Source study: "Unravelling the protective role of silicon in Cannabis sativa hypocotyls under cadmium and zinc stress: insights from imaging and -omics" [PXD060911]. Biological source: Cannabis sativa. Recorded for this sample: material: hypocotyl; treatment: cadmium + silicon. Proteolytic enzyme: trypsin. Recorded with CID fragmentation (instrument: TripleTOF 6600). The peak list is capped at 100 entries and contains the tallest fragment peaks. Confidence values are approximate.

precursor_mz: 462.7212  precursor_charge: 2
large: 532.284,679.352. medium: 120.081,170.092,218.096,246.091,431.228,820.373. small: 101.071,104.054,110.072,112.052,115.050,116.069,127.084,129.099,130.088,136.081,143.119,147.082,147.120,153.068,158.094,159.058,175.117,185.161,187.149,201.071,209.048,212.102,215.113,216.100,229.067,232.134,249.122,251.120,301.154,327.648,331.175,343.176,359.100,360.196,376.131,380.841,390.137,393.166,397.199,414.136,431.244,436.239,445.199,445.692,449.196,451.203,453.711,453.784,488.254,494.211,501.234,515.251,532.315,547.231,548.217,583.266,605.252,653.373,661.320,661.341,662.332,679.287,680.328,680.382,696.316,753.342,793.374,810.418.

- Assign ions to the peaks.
  immonium Q = 101.071, immonium M = 104.054, immonium F = 120.081, y1-NH3 = 158.094, y1 = 175.117, y2-NH3 = 215.113, a2 = 218.096, b2-NH3 = 229.067, b2 = 246.091, int(FT) = 249.122, int(TAQ) = 301.154, y6-H2O^2 = 331.175, y3-NH3 = 343.176, y3 = 360.196, b3-NH3 = 376.131, b3 = 393.166, y4 = 431.244, int(MFTA) = 451.203, p-H2O^2 = 453.711, b4 = 494.211, y5-NH3 = 515.251, y5 = 532.284, b5-H2O = 547.231, b5-NH3 = 548.217, y6-H2O = 661.341, y6-NH3 = 662.332, y6 = 679.352, y7-NH3 = 793.374

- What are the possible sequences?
  NMFTAQGR (high, 98%)

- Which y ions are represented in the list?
  y1, y3, y4, y5 and y6.